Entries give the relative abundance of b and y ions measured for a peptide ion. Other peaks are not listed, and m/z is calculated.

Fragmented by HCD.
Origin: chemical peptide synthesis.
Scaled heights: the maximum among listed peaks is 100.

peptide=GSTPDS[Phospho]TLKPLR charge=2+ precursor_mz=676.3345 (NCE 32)
175.119 23 y1
385.256 100 y3
447.744 9 y7²⁺
513.351 31 y4
553.784 75 y9²⁺
604.308 15 y10²⁺
626.435 16 y5
727.482 14 y6
894.481 10 y7
1106.561 22 y9

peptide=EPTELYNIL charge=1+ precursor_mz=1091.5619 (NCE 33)
227.103 7 b2
245.186 10 y2
328.150 100 b3
457.193 79 b4
570.277 83 b5
733.340 34 b6
847.383 24 b7
960.467 7 b8

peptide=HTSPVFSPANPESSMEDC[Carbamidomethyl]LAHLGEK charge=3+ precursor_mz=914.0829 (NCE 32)
147.113 23 y1
212.103 10 b4²⁺
239.114 58 b2
326.146 15 b3
333.177 38 y3
378.687 6 b7²⁺
446.261 36 y4
464.239 7 y8²⁺
522.267 35 b5
568.280 14 b11²⁺
583.320 45 y5
651.794 6 y11²⁺
654.357 39 y6
669.336 43 b6
738.827 13 y13²⁺
756.367 63 b7
767.441 15 y7
851.874 59 y15²⁺
924.457 43 b9
927.472 31 y8
992.941 11 y18²⁺
1036.457 7 y19²⁺
1038.500 100 b10
1042.499 36 y9
1171.541 43 y10
1208.051 8 y22²⁺
1251.567 10 y23²⁺
1302.582 23 y11
1389.614 30 y12
1476.646 38 y13
1605.688 10 y14
1702.741 34 y15
1816.784 8 y16

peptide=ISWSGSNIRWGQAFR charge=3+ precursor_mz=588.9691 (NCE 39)
175.119 58 y1
201.123 24 b2
322.187 8 y2
393.224 8 y3
460.746 6 y7²⁺
474.235 2 b4
517.288 7 y8²⁺
521.283 4 y4
574.310 4 y9²⁺
578.305 22 y5
617.826 8 y10²⁺
646.336 40 y11²⁺
689.852 100 y12²⁺
722.360 1 b13²⁺
764.384 34 y6
782.892 52 y13²⁺
826.408 77 y14²⁺
1244.617 1 b11

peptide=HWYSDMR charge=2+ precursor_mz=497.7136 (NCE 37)
175.119 22 y1
306.159 100 y2
324.146 22 b2
421.186 2 y3
508.218 5 y4
671.282 29 y5
689.268 2 b5
857.361 35 y6

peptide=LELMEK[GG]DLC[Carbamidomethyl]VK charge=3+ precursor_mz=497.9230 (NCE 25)
147.113 14 y1
243.134 58 b2
246.181 5 y2
356.218 13 b3
406.212 15 y3
438.734 10 y6²⁺
487.258 3 b4
503.255 18 y7²⁺
519.296 15 y4
568.776 33 y8²⁺
616.301 10 b5
625.318 100 y9²⁺
634.323 22 y5
689.839 38 y10²⁺
876.461 12 y6
1005.503 15 y7
1136.544 5 y8

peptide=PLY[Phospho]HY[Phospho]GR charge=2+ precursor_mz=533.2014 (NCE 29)
175.119 16 y1
211.144 31 b2
232.140 12 y2
428.133 80 y5²⁺
454.174 33 b3
475.170 22 y3
484.675 97 y6²⁺
591.233 4 b4
612.229 54 y4
834.262 9 b5
855.259 100 y5
891.284 4 b6
968.343 43 y6

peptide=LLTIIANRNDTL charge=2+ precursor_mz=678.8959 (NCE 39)
132.102 4 y1
227.175 97 b2
233.150 8 y2
328.223 61 b3
441.307 5 b4
618.321 8 y5
732.363 23 y6
803.401 91 y7
895.572 1 b8
916.485 100 y8
1029.569 30 y9
1124.642 4 b10
1130.616 50 y10
1225.690 1 b11
1243.700 5 y11

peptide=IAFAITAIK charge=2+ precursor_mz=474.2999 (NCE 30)
147.113 6 y1
185.128 46 b2
260.197 5 y2
331.234 8 y3
332.197 7 b3
382.239 7 y7²⁺
403.234 4 b4
432.282 16 y4
545.366 24 y5
616.403 40 y6
688.403 3 b7
763.471 100 y7
834.508 56 y8

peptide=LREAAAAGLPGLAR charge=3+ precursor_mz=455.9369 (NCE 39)
175.119 20 y1
246.156 4 y2
257.161 35 y5²⁺
270.192 3 b2
306.677 1 b6²⁺
342.214 2 y7²⁺
359.240 6 y3
399.235 5 b3
416.262 47 y4
470.272 3 b4
513.314 100 y5
541.309 9 b5
612.346 21 b6
626.398 1 y6
740.405 58 b8
754.457 2 y8
825.494 20 y9
853.489 3 b9

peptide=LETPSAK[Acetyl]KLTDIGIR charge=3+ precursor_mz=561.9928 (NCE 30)
175.119 3 y1
243.134 47 b2
344.182 9 b3
345.224 5 y3
458.309 22 y4
543.338 6 y9²⁺
556.322 5 b10²⁺
573.336 7 y5
578.856 7 y10²⁺
622.372 20 y11²⁺
670.898 100 y12²⁺
674.383 12 y6
721.422 89 y13²⁺
785.944 17 y14²⁺
787.467 14 y7
915.562 9 y8
1085.668 4 y9
1156.705 2 y10
1243.737 3 y11